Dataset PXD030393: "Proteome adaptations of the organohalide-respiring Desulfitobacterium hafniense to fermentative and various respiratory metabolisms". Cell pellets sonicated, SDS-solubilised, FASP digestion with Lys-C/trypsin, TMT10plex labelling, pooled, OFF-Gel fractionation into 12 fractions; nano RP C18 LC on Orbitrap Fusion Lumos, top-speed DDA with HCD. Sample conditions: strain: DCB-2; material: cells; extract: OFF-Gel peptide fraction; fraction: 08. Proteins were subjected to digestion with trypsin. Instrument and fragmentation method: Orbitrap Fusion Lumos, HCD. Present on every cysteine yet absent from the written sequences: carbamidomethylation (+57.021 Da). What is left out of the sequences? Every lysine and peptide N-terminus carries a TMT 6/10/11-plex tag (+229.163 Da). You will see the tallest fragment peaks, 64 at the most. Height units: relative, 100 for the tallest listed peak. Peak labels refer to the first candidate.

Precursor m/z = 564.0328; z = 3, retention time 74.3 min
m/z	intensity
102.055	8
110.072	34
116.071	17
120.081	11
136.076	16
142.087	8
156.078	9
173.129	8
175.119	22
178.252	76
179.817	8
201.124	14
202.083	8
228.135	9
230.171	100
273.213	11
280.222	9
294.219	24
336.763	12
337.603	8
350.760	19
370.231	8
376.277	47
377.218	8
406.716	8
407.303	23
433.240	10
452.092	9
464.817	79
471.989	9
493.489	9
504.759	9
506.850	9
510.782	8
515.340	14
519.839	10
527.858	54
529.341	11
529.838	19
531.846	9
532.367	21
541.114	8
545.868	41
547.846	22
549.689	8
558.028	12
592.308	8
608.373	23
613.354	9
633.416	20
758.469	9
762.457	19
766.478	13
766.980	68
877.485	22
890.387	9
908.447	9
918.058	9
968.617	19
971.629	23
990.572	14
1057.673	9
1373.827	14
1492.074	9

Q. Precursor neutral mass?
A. 1689.077 Da, i.e. (m/z − 1.00728) × 3.

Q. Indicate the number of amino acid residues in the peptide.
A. Peptide length = 9 residues.

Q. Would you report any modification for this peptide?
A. No.

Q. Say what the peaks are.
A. y1 +K 376.277, y3 +GV 532.367, y4 +T 633.416, y5 +E 762.457, y6 +D 877.485, y7 +I 990.572, b1++ +K 294.219, b2++ +I 350.760, b3++ +I 407.303, b4++ +D 464.817, b5 +E 1057.673, b5++ 529.341, b7++ +TG 608.373, y3-NH3 515.340, p-H2O+++ 558.028, imm E 102.055, whole tag 230.171

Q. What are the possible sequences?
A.
  KIIDETGVK - 99%

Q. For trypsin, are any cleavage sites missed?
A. 1 missed: after K1.

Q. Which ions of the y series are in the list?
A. y1, y3, y4, y5, y6 and y7.

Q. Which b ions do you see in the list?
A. b1, b2, b3, b4, b5 and b7.

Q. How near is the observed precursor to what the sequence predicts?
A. By calculation the m/z is 564.0288, which means an error of +7.1 ppm.